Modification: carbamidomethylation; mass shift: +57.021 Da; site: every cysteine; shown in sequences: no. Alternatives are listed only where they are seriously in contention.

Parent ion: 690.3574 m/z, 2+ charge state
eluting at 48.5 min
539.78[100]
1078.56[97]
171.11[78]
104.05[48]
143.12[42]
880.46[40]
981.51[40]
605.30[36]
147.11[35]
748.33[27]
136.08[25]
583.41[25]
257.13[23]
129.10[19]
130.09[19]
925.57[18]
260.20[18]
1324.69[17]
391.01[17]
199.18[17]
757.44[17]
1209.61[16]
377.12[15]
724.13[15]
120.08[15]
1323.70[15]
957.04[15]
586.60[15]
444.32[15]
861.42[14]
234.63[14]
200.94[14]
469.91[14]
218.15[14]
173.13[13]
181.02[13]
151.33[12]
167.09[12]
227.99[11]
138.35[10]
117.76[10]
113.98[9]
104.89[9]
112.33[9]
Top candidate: AVMPTFCELLAK, high
Modified residues: only the fixed ones | Formula: C62H102N14O17S2 | Error: +1.0 ppm | Matched intensity: 59% | Bonds covered: 7 of 11 | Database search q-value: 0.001 | Order not fixed by the main ion series: A1-V2, F6-E8
Peak assignments:
539.78[100] <y9++>
1078.56[97] <y9>
171.11[78] <b2>
104.05[48] <imm. M>
143.12[42] <a2>
880.46[40] <y7>
981.51[40] <y8>
605.30[36] <y10++>
147.11[35] <y1>
748.33[27] <PTFCEL internal>
136.08[25] <none>
583.41[25] <none>
257.13[23] <none>
129.10[19] <y1-H2O>
130.09[19] <y1-NH3>
925.57[18] <none>
260.20[18] <none>
1324.69[17] <none>
391.01[17] <none>
199.18[17] <none>
757.44[17] <none>
1209.61[16] <none>
377.12[15] <none>
724.13[15] <none>
120.08[15] <imm. F>
1323.70[15] <none>
957.04[15] <none>
586.60[15] <none>
444.32[15] <y4>
861.42[14] <none>
234.63[14] <none>
200.94[14] <none>
469.91[14] <none>
218.15[14] <y2>
173.13[13] <none>
181.02[13] <none>
151.33[12] <none>
167.09[12] <none>
227.99[11] <none>
138.35[10] <none>
117.76[10] <none>
113.98[9] <none>
104.89[9] <none>
112.33[9] <none>

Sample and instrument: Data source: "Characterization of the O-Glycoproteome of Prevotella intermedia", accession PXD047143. Taxonomy: Prevotella intermedia ATCC 25611 = DSM 20706. Recorded for this sample: strain: ATCC 25611. The protease used was trypsin. Data were collected on Orbitrap Fusion Lumos.